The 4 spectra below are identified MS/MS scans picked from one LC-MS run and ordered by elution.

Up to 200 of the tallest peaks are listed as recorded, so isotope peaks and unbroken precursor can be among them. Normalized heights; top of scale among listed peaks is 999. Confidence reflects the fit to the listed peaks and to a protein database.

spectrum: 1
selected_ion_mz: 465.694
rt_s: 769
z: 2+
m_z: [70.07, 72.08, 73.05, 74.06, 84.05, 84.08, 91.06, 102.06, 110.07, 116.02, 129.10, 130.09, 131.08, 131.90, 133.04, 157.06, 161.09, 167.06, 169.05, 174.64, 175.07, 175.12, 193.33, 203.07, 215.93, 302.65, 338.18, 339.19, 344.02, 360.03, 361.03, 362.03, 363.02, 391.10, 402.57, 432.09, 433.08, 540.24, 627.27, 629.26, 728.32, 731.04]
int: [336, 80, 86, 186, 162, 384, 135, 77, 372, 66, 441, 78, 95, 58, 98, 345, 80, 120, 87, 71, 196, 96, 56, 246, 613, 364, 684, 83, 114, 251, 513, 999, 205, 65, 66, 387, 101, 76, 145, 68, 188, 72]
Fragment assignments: 175.12 y1 +R | 338.18 y2 +Y | 540.24 y4 +SD | 627.27 y5 +S | 728.32 y6 +T | 203.07 b2 +SD | 175.07 a2 | 74.06 immonium T | 339.19 y2 isotope
Suggested sequence: SDTSSDYR
Confidence: confident, 99%
PTMs: none

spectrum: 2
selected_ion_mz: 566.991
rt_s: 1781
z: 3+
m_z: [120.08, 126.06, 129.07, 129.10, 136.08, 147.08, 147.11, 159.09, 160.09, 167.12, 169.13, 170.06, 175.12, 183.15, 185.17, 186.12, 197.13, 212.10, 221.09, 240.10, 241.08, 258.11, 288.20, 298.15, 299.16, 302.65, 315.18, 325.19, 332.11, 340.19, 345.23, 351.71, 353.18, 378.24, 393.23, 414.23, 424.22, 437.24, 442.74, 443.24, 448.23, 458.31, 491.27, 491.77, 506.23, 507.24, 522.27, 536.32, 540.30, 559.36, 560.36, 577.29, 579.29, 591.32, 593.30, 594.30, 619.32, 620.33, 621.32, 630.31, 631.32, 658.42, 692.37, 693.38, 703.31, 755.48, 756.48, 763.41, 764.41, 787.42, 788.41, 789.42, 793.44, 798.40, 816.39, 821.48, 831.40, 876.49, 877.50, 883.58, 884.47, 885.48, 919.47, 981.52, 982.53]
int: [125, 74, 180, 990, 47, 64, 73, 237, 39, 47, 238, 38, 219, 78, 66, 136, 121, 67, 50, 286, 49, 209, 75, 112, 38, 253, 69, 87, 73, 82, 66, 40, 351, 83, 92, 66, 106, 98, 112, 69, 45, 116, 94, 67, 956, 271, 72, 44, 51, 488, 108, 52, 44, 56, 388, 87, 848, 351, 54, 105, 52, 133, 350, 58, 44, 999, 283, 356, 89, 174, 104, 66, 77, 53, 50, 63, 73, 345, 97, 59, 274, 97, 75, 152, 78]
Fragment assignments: 175.12 y1 +R | 345.23 y3 +LG | 458.31 y4 +I | 559.36 y5 +T | 658.42 y6 +V | 755.48 y7 +P | 378.24 y7++ | 883.58 y8 +K | 793.44 y14++ | 414.23 b4 | 630.31 b6 +SE | 816.39 b7 +W | 692.37 y12-NH3++ | 332.11 internal DSE | 159.09 immonium W | 160.09 immonium W isotope | 560.36 y5 isotope | 756.48 y7 isotope
Suggested sequence: LGKDSEWKPVTILGR
Confidence: confident, 99%
PTMs: none

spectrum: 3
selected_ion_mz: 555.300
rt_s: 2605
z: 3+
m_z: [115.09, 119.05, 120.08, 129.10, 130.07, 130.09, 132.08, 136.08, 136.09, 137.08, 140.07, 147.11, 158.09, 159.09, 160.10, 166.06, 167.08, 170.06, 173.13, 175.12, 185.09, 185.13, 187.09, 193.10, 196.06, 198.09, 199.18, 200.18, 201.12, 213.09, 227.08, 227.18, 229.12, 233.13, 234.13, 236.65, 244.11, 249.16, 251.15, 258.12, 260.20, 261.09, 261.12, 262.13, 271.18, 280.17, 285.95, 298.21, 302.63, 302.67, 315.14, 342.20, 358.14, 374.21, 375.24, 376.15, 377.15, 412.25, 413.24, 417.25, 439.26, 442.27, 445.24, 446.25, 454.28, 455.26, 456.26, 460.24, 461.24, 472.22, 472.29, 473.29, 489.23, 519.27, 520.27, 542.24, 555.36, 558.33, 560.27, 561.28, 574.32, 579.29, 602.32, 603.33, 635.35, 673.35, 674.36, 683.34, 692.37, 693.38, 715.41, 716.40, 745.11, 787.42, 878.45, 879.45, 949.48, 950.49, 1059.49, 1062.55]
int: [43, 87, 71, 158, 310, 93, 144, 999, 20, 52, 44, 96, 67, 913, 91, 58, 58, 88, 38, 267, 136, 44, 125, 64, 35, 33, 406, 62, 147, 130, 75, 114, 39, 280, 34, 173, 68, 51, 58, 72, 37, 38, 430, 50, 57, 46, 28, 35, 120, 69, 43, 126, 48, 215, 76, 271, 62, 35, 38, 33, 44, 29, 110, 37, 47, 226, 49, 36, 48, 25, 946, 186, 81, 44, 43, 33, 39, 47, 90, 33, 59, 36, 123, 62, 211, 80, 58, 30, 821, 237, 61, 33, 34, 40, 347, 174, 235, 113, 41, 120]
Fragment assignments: 175.12 y1 +R | 375.24 y3 +SL | 472.29 y4 +P | 236.65 y4++ | 635.35 y5 +Y | 692.37 y6 +G | 878.45 y7 +W | 949.48 y8 +A | 227.18 b2 +LI | 342.20 b3 +D | 439.26 b4 +P | 602.32 b5 +Y | 715.41 b6 +I | 158.09 y1-NH3 | 271.18 y2-NH3 | 454.28 y4-H2O | 455.26 y4-NH3 | 199.18 a2 | 574.32 a5 | 167.08 internal PS-H2O | 173.13 internal SL-CO | 185.09 internal PS | 185.13 internal IA | 201.12 internal SL | 213.09 internal DP | 229.12 internal ID | 233.13 internal PY-CO | 244.11 internal WG | 258.12 internal AW | 261.12 internal PY | 315.14 internal AWG | 374.21 internal PYI | 376.15 internal DPY | 445.24 internal PYIA | 461.24 internal YPSL | 489.23 internal IDPY | 136.08 immonium Y | 159.09 immonium W | 137.08 immonium Y isotope | 160.10 immonium W isotope | 200.18 a2 isotope | 234.13 internal PY-CO isotope | 262.13 internal PY isotope | 377.15 internal DPY isotope | 446.25 internal PYIA isotope | 456.26 y4-NH3 isotope | 473.29 y4 isotope | 693.38 y6 isotope | 879.45 y7 isotope | 950.49 y8 isotope
Suggested sequence: LIDPYIAWGYPSLR
Confidence: confident, 99%
PTMs: none

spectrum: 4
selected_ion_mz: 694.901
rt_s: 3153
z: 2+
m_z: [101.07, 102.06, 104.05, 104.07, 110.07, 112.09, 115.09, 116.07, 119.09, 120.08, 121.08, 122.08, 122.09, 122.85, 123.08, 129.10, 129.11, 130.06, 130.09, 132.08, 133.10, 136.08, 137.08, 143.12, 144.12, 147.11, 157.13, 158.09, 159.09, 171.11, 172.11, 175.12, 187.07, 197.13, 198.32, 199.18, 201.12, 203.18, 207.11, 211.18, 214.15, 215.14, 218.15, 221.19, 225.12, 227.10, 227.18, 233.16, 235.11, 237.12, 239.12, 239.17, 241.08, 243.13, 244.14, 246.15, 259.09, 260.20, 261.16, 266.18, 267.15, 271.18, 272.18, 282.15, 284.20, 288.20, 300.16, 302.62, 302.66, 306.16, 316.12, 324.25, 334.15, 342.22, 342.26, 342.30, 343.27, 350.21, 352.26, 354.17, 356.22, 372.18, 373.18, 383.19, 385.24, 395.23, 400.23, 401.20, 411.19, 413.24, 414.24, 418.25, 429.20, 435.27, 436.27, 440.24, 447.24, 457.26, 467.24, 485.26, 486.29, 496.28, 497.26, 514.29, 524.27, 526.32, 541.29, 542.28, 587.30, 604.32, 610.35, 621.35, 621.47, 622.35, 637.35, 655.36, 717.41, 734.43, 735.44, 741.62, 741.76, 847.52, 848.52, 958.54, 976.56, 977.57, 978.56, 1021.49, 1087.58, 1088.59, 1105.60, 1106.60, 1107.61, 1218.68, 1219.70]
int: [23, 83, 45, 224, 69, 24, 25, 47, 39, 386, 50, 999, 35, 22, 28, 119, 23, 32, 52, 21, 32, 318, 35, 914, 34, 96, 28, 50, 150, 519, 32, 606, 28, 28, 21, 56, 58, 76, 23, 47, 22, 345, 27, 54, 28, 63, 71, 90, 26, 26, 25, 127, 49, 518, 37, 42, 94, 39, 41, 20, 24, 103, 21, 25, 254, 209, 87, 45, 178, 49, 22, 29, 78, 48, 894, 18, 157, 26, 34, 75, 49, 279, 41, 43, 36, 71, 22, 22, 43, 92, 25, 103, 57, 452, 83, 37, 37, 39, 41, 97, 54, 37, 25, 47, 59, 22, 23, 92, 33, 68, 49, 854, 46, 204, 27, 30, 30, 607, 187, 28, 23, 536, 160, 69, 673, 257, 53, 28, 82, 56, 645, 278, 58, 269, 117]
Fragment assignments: 175.12 y1 +R | 288.20 y2 +I | 435.27 y3 +F | 621.35 y4 +W | 734.43 y5 +L | 847.52 y6 +L | 976.56 y7 +E | 1105.60 y8 +E | 1218.68 y9 +L | 171.11 b2 +GI | 284.20 b3 +L | 413.24 b4 +E | 542.28 b5 +E | 655.36 b6 +L | 158.09 y1-NH3 | 271.18 y2-NH3 | 418.25 y3-NH3 | 604.32 y4-NH3 | 717.41 y5-NH3 | 1087.58 y8-H2O | 266.18 b3-H2O | 395.23 b4-H2O | 524.27 b5-H2O | 637.35 b6-H2O | 143.12 a2 | 385.24 a4 | 514.29 a5 | 199.18 internal IL-CO | 215.14 internal LE-CO | 225.12 internal LE-H2O | 227.18 internal IL | 233.16 internal FI-CO | 241.08 internal EE-H2O | 243.13 internal LE | 259.09 internal EE | 261.16 internal FI | 306.16 internal WF-CO | 334.15 internal WF | 354.17 internal LEE-H2O | 356.22 internal ILE | 372.18 internal LEE | 447.24 internal LWF | 485.26 internal ILEE | 102.06 immonium E | 112.09 immonium R-NH3 | 120.08 immonium F | 129.11 immonium R | 159.09 immonium W | 121.08 immonium F isotope | 144.12 a2 isotope | 172.11 b2 isotope | 244.14 internal LE isotope | 373.18 internal LEE isotope | 414.24 b4 isotope | 436.27 y3 isotope | 622.35 y4 isotope | 735.44 y5 isotope | 848.52 y6 isotope | 977.57 y7 isotope | 1088.59 y8-H2O isotope | 1106.60 y8 isotope | 1107.61 y8 2nd isotope
Suggested sequence: GILEELLWFIR
Confidence: confident, 99%
PTMs: none

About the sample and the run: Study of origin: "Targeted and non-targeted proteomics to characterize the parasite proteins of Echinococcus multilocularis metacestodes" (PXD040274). The material is from Echinococcus multilocularis. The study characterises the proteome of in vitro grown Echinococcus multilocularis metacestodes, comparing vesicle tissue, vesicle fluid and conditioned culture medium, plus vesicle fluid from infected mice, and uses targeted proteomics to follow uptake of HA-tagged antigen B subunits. Recorded for this sample: material: metacestode vesicle tissue; method: nanoLC C18, Q Exactive, data-dependent label-free. The digesting enzyme was trypsin. Fragmented using HCD.